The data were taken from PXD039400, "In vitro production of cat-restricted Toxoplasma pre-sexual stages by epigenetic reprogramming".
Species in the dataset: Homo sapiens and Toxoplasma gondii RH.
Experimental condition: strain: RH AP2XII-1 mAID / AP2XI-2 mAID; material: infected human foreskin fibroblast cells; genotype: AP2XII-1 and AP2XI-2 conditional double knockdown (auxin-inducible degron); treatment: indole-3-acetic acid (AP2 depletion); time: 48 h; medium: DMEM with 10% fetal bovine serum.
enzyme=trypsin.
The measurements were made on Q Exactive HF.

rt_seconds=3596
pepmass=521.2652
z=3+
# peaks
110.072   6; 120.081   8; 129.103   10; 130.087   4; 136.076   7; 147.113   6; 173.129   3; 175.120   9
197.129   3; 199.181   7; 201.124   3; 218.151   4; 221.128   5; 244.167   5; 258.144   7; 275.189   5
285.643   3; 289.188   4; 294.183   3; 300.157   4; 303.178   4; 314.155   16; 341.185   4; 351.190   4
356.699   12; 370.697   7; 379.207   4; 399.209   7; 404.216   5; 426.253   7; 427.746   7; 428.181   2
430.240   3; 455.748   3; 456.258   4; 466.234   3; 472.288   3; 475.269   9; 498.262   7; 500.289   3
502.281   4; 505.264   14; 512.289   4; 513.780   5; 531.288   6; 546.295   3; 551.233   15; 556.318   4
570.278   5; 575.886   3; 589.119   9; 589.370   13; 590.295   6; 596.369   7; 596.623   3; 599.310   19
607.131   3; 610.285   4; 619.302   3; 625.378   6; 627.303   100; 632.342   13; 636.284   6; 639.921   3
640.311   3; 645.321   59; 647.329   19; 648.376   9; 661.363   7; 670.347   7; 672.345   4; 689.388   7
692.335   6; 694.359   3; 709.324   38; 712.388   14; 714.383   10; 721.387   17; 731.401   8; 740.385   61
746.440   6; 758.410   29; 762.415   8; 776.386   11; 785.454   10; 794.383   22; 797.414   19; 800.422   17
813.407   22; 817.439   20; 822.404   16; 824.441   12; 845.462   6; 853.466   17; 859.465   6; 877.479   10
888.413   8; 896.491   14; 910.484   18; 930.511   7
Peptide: GHRFEILGM[Oxidation]TDAAK (confident)
Chemical formula: C67H108N20O21S
Calculated monoisotopic mass: 1560.7719 Da
Precursor error: +1.2 ppm
Explained intensity: 46%
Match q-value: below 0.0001
Source protein: asparagine--tRNA ligase (BN1205_017780, B9Q605)
Position in protein: 275-288
Precursor neutral mass: 1560.774 Da
Residues whose order the peaks leave open: G1-R3
Matched peaks: 147.113: y1 | 218.151: y2 | 289.188: y3 | 404.216: y4 | 505.264: y5 | 709.324: y7 | 822.404: y8 | 351.190: b3 | 498.262: b4 | 627.303: b5 | 314.155: b5^2 | 740.385: b6 | 370.697: b6^2 | 853.466: b7 | 910.484: b8 | 455.748: b8^2 | 129.103: y1-18 | 130.087: y1-17 | 201.124: y2-17 | 645.321: y7-64 | 758.410: y8-64 | 599.310: a5 | 712.388: a6 | 570.278: int. HRFE | 110.072: H immonium | 120.081: F immonium